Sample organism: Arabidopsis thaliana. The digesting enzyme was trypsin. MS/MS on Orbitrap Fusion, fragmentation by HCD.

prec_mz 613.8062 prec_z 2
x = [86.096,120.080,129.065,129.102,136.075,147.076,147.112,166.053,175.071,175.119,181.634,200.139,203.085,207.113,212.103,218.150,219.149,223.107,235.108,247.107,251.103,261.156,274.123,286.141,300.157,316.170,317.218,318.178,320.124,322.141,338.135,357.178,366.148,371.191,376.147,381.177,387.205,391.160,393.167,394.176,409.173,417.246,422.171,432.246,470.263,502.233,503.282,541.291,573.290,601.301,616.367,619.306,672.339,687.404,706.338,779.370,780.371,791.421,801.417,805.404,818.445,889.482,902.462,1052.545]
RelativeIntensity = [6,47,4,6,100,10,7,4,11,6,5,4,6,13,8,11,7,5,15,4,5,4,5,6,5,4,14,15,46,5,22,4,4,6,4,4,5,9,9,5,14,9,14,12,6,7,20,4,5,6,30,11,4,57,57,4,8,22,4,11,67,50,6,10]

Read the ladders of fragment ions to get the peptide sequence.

Since the precursor at m/z 613.8062 has charge 2+, its neutral mass is 1225.598 Da.

y series, C-terminal residue first, counted from water plus a proton (19.018):
y1 147.112: +128.094 = K
y2 218.150: +71.038 = A
y3 317.218: +99.068 = V
y4 432.246: +115.028 = D
y5 503.282: +71.036 = A
y6 616.367: +113.085 = L/I
y7 687.404: +71.037 = A
y8 818.445: +131.041 = M
y9 889.482: +71.037 = A
y10 1052.545: +163.063 = Y
Subtracting the last y ion from MH+: 174.06 = perhaps A + C, or S + S (order unknown)

The b ladder begins at 1.007 (a proton) and is read from the N-terminus:
b2 175.071: +174.064 = perhaps A + C, or S + S (order unknown)
b3 338.135: +163.064 = Y
b4 409.173: +71.038 = A

So far the sequence reads <gap 174.064>YAMALADVAK, with masses in place of the unread parts. I and L are not distinguished.

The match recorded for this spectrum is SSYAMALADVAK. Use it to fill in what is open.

Gap 174.064 -> SS (174.064)
Calculated mass 1225.601 Da; observed 1225.598 Da.

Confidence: firm
Fragment assignments:
* 147.11 = y1
* 218.15 = y2
* 317.22 = y3
* 432.25 = y4
* 503.28 = y5
* 616.37 = y6
* 687.40 = y7
* 818.45 = y8
* 889.48 = y9
* 1052.55 = y10
* 175.07 = b2
* 338.14 = b3
* 409.17 = b4
* 129.10 = y1-H2O
* 200.14 = y2-H2O
* 801.42 = y8-NH3
* 320.12 = b3-H2O
* 391.16 = b4-H2O
* 147.08 = a2
* 381.18 = a4
* 203.09 = int(AM)
* 207.11 = int(YA-CO)
* 223.11 = int(SY-CO)
* 235.11 = int(YA)
* 251.10 = int(SY)
* 274.12 = int(AMA)
* 286.14 = int(ADV)
* 300.16 = int(LAD)
* 316.17 = int(MAL)
* 322.14 = int(SYA)
* 357.18 = int(ADVA)
* 366.15 = int(YAM)
* 371.19 = int(ALAD)
* 387.21 = int(AMAL)
* 86.10 = immonium L/I
* 136.08 = immonium Y